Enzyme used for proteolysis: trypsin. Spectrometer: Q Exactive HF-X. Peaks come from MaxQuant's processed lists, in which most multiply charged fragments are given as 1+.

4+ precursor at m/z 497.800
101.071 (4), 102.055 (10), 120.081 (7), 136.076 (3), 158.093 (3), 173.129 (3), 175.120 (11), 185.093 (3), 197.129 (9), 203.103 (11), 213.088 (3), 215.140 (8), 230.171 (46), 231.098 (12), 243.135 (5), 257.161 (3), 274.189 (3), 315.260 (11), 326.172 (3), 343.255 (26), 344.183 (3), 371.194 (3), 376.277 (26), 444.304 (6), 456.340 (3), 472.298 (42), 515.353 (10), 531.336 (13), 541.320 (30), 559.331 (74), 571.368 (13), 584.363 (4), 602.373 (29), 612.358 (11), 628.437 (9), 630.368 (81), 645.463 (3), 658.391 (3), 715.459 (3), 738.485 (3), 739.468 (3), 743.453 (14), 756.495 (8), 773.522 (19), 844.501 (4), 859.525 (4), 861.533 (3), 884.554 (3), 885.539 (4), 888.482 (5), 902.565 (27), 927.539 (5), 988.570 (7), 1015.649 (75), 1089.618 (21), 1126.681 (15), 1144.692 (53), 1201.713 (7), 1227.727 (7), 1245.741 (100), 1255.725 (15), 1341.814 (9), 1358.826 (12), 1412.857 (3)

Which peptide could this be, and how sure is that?
(+229.16)-LESALTELEQLRK(+229.16)
Posterior probability: 99%

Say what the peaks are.
376.28 y1+ +K(+229.16); 645.46 y3+ +LR; 773.52 y4+ +Q; 902.57 y5+ +E; 1015.65 y6+ +L; 1144.69 y7+ +E; 1245.74 y8+ +T; 1358.83 y9+ +L; 343.26 b1+ +(+229.16)-L; 472.30 b2+ +E; 559.33 b3+ +S; 630.37 b4+ +A; 743.45 b5+ +L; 844.50 b6+ +T; 515.35 y2-NH3+; 628.44 y3-NH3+; 756.50 y4-NH3+; 884.55 y5-H2O+; 885.54 y5-NH3+; 1126.68 y7-H2O+; 1227.73 y8-H2O+; 541.32 b3-H2O+; 612.36 b4-H2O+; 315.26 a1+; 444.30 a2+; 531.34 a3+; 602.37 a4+; 715.46 a5+; 197.13 internal LT-H2O; 203.10 internal TE-CO; 213.09 internal TE-H2O; 215.14 internal LT; 231.10 internal TE; 243.14 internal EL; 326.17 internal LTE-H2O; 344.18 internal LTE; 371.19 internal LEQ; 101.07 imm Q; 102.06 imm E; 230.17 intact tag

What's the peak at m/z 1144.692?
The peak at m/z 1144.692 belongs to y7+, i.e. the last 7 residues (ELEQLRK), charge 1+.

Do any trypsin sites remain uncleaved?
1, located after R12.

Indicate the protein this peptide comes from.
Nucleoprotein TPR (TPR, P12270), residues 583 to 595.

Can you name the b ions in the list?
b1, b2, b3, b4, b5 and b6.